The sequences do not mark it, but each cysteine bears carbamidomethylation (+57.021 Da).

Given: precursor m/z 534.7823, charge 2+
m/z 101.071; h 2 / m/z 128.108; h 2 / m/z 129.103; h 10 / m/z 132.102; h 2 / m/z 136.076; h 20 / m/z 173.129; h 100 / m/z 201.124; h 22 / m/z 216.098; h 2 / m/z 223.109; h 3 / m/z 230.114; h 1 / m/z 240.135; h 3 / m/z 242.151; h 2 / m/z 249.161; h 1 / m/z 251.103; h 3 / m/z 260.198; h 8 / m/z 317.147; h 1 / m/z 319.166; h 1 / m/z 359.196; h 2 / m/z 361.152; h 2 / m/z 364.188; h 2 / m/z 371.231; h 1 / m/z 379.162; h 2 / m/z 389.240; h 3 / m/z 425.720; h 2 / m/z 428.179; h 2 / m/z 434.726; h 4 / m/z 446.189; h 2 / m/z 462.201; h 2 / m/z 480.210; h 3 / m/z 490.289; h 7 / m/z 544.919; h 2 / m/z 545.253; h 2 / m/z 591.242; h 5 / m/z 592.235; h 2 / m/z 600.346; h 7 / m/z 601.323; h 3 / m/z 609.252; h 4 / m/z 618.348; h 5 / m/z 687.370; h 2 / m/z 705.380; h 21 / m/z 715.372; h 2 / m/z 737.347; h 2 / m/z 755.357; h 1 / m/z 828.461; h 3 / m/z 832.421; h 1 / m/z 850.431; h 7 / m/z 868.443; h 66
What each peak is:
- y1, 132.10
- y2, 260.20
- y3, 389.24
- y4, 490.29
- y5, 618.35
- y6, 705.38
- y7, 868.44
- y7^2, 434.73
- b2, 201.12
- b3, 364.19
- y3-H2O, 371.23
- y5-NH3, 601.32
- y6-H2O, 687.37
- y7-H2O, 850.43
- y7-H2O^2, 425.72
- a2, 173.13
- int SQ, 216.10
- int YS-CO, 223.11
- int QT, 230.11
- int YS, 251.10
- int SQT, 317.15
- int TEK, 359.20
- int YSQ-H2O, 361.15
- int YSQ, 379.16
- int SQTE, 446.19
- int YSQT, 480.21
- Q immonium, 101.07
- Y immonium, 136.08
Shortlist:
* SIYSQTEKL, near certain, 99%
Matched intensity: 84%
From protein: Semenogelin-1 (SEMG1, P04279)
Organism: Homo sapiens
Neutral mass: 1067.550 Da
Cleavage: one end was not made by the enzyme

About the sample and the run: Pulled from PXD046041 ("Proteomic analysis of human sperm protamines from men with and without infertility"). The sample is from Homo sapiens. Recorded for this sample: material: sperm; extract: acid-extracted protamines, gel bands of protamine 1 and 2. Peptides were produced with trypsin as the protease. Instrument used: Orbitrap Fusion Lumos.